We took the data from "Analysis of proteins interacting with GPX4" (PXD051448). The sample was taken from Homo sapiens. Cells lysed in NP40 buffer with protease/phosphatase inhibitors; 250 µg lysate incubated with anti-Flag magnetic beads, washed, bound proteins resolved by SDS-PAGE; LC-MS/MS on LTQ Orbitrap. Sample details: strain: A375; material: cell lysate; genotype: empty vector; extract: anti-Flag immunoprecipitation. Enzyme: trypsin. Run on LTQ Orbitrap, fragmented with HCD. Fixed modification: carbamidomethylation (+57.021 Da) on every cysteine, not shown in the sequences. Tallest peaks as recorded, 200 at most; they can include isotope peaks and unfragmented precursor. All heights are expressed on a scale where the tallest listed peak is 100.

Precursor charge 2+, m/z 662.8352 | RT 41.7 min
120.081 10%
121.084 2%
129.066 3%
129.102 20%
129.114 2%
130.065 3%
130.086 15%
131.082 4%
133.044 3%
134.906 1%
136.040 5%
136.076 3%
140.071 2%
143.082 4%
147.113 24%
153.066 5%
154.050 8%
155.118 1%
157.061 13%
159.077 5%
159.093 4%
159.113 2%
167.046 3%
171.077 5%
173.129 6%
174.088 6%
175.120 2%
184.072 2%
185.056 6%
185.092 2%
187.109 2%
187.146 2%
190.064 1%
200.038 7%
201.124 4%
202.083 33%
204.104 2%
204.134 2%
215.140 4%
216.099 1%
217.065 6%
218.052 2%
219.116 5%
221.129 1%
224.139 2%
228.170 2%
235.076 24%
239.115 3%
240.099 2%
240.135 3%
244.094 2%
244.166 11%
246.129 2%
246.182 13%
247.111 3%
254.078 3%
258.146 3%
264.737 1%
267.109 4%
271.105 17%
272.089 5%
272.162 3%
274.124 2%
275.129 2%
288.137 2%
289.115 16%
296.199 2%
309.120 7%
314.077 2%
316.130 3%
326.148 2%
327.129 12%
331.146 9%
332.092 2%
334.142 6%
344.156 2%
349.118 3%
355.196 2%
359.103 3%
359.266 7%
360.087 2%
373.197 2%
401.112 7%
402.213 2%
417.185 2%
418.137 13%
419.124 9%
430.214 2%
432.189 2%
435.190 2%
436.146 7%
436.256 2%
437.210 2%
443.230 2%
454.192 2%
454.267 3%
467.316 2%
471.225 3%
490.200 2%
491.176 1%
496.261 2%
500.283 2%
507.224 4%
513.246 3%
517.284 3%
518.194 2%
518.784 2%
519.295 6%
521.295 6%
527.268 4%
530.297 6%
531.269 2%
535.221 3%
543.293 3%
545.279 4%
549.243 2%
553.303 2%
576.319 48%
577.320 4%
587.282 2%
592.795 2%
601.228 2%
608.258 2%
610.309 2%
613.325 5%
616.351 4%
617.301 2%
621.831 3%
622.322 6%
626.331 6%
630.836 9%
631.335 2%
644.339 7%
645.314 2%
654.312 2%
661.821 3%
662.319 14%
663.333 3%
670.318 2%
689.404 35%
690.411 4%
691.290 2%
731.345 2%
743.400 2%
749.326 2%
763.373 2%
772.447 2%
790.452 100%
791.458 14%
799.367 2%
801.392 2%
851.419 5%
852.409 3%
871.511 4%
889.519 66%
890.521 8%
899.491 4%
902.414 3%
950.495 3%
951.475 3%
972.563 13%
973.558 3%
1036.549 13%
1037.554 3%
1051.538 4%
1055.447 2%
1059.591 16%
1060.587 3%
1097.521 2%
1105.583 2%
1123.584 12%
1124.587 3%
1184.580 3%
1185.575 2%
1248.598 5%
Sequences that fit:
  SNSM[+15.9949]VTLGCLVK (0.99)
Chemical formula: C54H97N15O19S2; Matched intensity: 65%; Backbone bonds with an ion: 10 of 11; Measured neutral mass: 1323.656 Da; Residues the ladder does not order: S1-N2
Matched peaks: y1-18 129.102, y1-17 130.086, immonium C(cam) 133.044, y1 147.113, int VT-28 173.129, a2 174.088, b2-18 184.072, b2-17 185.056, int TL-28 187.146, int VT 201.124, b2 202.083, int TL 215.140, int SM[+15.9949]-18 217.065, int M[+15.9949]V-28 219.116, y2-18 228.170, int SM[+15.9949] 235.076, int CL-28 246.129, y2 246.182, int M[+15.9949]V 247.111, b3-18 271.105, b3-17 272.089, int TLG 272.162, int CL 274.124, b3 289.115, int LGC 331.146, int SM[+15.9949]V 334.142, int NSM[+15.9949] 349.118, y3 359.266, b4-18 418.137, b4-17 419.124, int GCLV 430.214, int TLGC 432.189, int SM[+15.9949]VT 435.190, b4 436.146, y8-18^2+ 436.256, a5 507.224, b5-17 518.194, y9^2+ 518.784, y4 519.295, b5 535.221, y5 576.319, y5 M+1 577.320, y11-18^2+ 610.309, p-64^2+ 630.836, p-64^2+ M+1 631.335, y6 689.404, y6 M+1 690.411, b7-18 731.345, y7-18 772.447, y7 790.452, y7 M+1 791.458, y8-18 871.511, y8 889.519, y8 M+1 890.521, y9-64 972.563, y9-64 M+1 973.558, y9 1036.549, y9 M+1 1037.554, y10-64 1059.591, y10-64 M+1 1060.587, y10-18 1105.583, y10 1123.584, y10 M+1 1124.587